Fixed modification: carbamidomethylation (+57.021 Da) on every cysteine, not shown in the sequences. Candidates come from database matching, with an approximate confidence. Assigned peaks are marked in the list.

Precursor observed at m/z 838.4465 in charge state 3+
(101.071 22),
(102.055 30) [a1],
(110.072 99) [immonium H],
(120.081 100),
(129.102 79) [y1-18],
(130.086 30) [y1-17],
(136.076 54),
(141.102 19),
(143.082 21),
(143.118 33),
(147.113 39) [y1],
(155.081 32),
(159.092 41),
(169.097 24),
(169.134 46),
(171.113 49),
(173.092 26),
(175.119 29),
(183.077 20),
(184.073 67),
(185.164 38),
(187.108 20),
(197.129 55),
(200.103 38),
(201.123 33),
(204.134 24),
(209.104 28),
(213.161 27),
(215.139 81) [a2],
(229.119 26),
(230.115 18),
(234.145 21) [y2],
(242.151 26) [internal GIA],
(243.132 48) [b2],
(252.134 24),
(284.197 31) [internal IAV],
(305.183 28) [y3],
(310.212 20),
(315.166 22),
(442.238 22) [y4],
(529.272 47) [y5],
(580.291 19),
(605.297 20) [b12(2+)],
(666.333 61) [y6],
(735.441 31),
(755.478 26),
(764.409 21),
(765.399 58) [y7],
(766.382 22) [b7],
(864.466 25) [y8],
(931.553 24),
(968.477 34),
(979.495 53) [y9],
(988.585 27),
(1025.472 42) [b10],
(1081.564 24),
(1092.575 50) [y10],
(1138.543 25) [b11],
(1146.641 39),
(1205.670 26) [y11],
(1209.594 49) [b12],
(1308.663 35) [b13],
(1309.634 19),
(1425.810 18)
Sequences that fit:
1. ELVDTAHAMGIAVLLDVVHSHASK (near certain)
Mods: none; Calculated monoisotopic mass: 2512.3108 Da; Mass error: +2.7 ppm; Share of listed intensity explained: 46%; Bonds covered: 16 of 23; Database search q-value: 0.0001; Organism: Neurospora crassa; Order not shown by the fragments: E1-L2, V3-H7, A8-G10

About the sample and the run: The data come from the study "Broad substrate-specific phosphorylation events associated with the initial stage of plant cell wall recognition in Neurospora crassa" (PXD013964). This sample is of Neurospora crassa origin. Sample conditions: strain: FGSC 2489; genotype: wild type; medium: Vogel's salts, pre-grown on 2% sucrose; treatment: glucomannodextrins; dose: 2 mM; time: 2 minute. The proteins were cleaved with trypsin. MS/MS acquired on Q Exactive.